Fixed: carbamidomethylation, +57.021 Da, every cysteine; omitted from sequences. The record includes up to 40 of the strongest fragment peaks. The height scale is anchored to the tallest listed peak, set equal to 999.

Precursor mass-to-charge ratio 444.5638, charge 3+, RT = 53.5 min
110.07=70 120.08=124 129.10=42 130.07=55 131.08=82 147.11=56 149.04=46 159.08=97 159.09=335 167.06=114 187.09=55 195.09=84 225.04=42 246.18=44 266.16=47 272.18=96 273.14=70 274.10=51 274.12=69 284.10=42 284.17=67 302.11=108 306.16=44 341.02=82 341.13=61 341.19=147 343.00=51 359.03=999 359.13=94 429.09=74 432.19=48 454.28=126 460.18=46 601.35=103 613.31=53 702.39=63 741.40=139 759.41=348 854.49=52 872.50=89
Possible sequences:
1. TGDWIGTFLGHK (prob. 0.99)
Formula: C62H90N16O17
Theoretical neutral mass: 1330.6670 Da
Matched intensity: 54%
Cleavages seen: 10 of 11
Organism: Homo sapiens
Explained peaks:
| m/z | ion |
|---|---|
| 110.07 | imm H |
| 120.08 | imm F |
| 129.10 | y1-18 |
| 131.08 | a2 |
| 147.11 | y1 |
| 159.08 | b2 |
| 159.09 | imm W |
| 195.09 | internal GH |
| 266.16 | y2-18 |
| 274.10 | b3 |
| 274.12 | internal DW-28 |
| 284.17 | y2 |
| 302.11 | internal DW |
| 341.19 | y3 |
| 432.19 | a4 |
| 454.28 | y4 |
| 460.18 | b4 |
| 601.35 | y5 |
| 702.39 | y6 |
| 741.40 | y7-18 |
| 759.41 | y7 |
| 854.49 | y8-18 |
| 872.50 | y8 |

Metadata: Species of origin: Homo sapiens. Ions fragmented via HCD.